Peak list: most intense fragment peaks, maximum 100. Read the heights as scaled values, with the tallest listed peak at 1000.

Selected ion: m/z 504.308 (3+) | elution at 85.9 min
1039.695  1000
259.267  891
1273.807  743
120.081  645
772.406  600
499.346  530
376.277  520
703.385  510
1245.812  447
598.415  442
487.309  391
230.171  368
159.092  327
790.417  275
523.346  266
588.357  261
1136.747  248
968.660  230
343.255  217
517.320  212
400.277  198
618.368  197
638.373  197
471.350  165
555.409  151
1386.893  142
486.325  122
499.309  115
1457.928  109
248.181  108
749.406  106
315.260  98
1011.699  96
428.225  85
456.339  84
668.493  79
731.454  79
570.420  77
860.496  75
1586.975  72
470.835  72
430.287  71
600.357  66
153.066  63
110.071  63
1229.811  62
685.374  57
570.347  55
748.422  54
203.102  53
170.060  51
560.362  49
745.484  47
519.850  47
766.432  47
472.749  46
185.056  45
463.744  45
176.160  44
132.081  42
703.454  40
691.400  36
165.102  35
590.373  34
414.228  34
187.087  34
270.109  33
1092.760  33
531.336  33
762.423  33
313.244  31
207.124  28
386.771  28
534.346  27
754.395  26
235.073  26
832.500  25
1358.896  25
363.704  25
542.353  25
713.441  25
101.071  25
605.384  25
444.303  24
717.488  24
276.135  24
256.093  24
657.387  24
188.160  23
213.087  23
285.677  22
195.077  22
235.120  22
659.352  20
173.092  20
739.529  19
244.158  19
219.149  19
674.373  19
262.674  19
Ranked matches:
- [TMT6plex]-IGVVFQDFK[TMT6plex] - highly likely, 90%
Elemental formula: C67[13C]8H117N13[15N]2O17
Monoisotopic mass: 1509.8961 Da
Share of listed intensity explained: 30%
Residues the ladder does not order: none
What each peak is:
mz,ion
101.071,immonium Q
120.081,immonium F
230.171,tag ion
315.260,a1
343.255,b1
376.277,y1
400.277,b2
471.350,a3
499.346,b3
523.346,y2
570.420,a4
598.415,b4
638.373,y3
717.488,a5
745.484,b5
748.422,y4-H2O
749.406,y4-NH3
766.432,y4

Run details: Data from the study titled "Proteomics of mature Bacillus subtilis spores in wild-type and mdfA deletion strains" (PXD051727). Species sampled: Bacillus subtilis PY79. Experimental condition: strain: PY79; material: mature spores; extract: high pH reversed-phase peptide fraction; fraction: 7. Digestion of the proteins employed trypsin. Acquisition instrument: Orbitrap Fusion.